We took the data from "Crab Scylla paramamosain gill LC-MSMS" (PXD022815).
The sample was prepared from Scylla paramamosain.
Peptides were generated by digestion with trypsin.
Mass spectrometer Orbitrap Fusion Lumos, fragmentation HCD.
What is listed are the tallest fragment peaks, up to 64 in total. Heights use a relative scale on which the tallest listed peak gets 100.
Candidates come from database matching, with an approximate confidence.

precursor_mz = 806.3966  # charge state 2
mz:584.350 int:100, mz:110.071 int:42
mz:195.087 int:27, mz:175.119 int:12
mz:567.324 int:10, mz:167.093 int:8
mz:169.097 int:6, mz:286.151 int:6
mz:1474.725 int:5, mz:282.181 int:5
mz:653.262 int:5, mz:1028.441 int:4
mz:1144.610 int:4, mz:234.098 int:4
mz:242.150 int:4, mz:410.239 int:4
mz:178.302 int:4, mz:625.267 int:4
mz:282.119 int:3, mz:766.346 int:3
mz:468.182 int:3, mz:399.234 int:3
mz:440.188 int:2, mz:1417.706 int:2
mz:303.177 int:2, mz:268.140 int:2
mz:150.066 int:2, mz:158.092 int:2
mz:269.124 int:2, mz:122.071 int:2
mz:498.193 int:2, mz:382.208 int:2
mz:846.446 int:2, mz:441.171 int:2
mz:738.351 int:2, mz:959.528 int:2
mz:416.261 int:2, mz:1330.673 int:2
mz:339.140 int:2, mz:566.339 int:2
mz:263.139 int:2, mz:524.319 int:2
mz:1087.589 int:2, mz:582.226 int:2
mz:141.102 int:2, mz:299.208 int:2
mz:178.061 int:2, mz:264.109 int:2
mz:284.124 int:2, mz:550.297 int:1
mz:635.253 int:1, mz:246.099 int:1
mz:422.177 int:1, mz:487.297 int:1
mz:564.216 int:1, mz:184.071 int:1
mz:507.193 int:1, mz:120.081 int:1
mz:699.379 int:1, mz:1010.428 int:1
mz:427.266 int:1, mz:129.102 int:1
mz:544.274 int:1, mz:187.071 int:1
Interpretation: HGSGEGGALFDPALQR
Confidence in the match: secure
Formula: C69H106N22O23; Theoretical neutral mass: 1610.7801 Da; Error: -0.9 ppm; Explained intensity: 88%; Backbone bonds with an ion: 15 of 15; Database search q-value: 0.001; Precursor neutral mass: 1610.779 Da; Order taken from the database: none
Assigned peaks:
mz:584.350 int:100 (y5), mz:110.071 int:42 (H immonium)
mz:195.087 int:27 (b2), mz:175.119 int:12 (y1)
mz:567.324 int:10 (y5-NH3), mz:167.093 int:8 (a2)
mz:169.097 int:6 (PA internal), mz:286.151 int:6 (y2-NH3)
mz:1474.725 int:5 (y15), mz:282.181 int:5 (PAL internal)
mz:653.262 int:5 (b8), mz:1028.441 int:4 (b11)
mz:1144.610 int:4 (y11), mz:234.098 int:4 (unassigned)
mz:242.150 int:4 (LQ internal), mz:410.239 int:4 (PALQ internal)
mz:178.302 int:4 (unassigned), mz:625.267 int:4 (a8)
mz:282.119 int:3 (b3), mz:766.346 int:3 (b9)
mz:468.182 int:3 (b5), mz:399.234 int:3 (y3-NH3)
mz:440.188 int:2 (a5), mz:1417.706 int:2 (y14)
mz:303.177 int:2 (y2), mz:268.140 int:2 (unassigned)
mz:150.066 int:2 (unassigned), mz:158.092 int:2 (y1-NH3)
mz:269.124 int:2 (unassigned), mz:122.071 int:2 (unassigned)
mz:498.193 int:2 (unassigned), mz:382.208 int:2 (unassigned)
mz:846.446 int:2 (y7), mz:441.171 int:2 (unassigned)
mz:738.351 int:2 (a9), mz:959.528 int:2 (y8)
mz:416.261 int:2 (y3), mz:1330.673 int:2 (y13)
mz:339.140 int:2 (b4), mz:566.339 int:2 (unassigned)
mz:263.139 int:2 (unassigned), mz:524.319 int:2 (unassigned)
mz:1087.589 int:2 (y10), mz:582.226 int:2 (b7)
mz:141.102 int:2 (PA-CO internal), mz:299.208 int:2 (unassigned)
mz:178.061 int:2 (unassigned), mz:264.109 int:2 (b3-H2O)
mz:284.124 int:2 (DPA internal), mz:550.297 int:1 (unassigned)
mz:635.253 int:1 (b8-H2O), mz:246.099 int:1 (unassigned)
mz:422.177 int:1 (unassigned), mz:487.297 int:1 (y4)
mz:564.216 int:1 (b7-H2O), mz:184.071 int:1 (unassigned)
mz:507.193 int:1 (b6-H2O), mz:120.081 int:1 (F immonium)
mz:699.379 int:1 (y6), mz:1010.428 int:1 (b11-H2O)
mz:427.266 int:1 (unassigned), mz:129.102 int:1 (unassigned)
mz:544.274 int:1 (unassigned), mz:187.071 int:1 (GE internal)